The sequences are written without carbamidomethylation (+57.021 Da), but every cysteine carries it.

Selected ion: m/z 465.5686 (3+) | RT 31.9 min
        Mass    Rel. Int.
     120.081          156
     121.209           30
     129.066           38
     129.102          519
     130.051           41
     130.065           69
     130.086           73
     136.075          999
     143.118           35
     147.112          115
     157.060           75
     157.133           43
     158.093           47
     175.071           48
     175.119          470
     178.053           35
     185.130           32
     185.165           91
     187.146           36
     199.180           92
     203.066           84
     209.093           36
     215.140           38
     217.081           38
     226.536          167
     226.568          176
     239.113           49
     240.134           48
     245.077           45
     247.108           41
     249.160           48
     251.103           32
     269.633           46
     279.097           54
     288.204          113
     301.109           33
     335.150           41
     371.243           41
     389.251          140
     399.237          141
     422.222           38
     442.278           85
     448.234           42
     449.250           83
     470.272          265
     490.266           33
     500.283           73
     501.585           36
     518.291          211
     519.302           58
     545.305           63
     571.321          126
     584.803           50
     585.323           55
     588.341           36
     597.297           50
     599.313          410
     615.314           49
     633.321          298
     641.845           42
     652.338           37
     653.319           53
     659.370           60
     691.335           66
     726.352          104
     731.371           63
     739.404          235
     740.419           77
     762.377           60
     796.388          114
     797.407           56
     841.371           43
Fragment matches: 175.119 y1 | 288.204 y2 | 389.251 y3 | 518.291 y4 | 633.321 y5 | 796.388 y6 | 399.237 b3 | 470.272 b4 | 599.313 b5 | 762.377 b6 | 158.093 y1-NH3 | 500.283 y4-H2O | 615.314 y5-H2O | 371.243 a3 | 442.278 a4 | 571.321 a5 | 157.133 internal-IA-CO | 185.130 internal-IA | 215.140 internal-TI | 217.081 internal-DE-CO | 245.077 internal-DE | 251.103 internal-YD-CO | 279.097 internal-YD | 136.075 immonium Y
Call: REIAEYDETIR (confident, 99%)
Modified residues: none | Chemical formula: C59H95N17O22 | Precursor error: +0.2 ppm | Bond coverage: 8 of 10 | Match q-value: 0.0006 | Termini: one end was not made by the enzyme | Residues the ladder does not order: R1-I3

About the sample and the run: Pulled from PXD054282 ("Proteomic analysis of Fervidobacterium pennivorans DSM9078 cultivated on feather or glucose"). The sample under study is from Fervidobacterium pennivorans DSM 9078. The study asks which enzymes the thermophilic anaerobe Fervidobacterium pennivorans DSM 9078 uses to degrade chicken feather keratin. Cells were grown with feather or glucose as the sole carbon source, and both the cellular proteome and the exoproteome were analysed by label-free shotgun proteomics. The sample: strain: DSM 9078; genome: CP003260. Digest: trypsin. These spectra were measured on Orbitrap Exploris 480.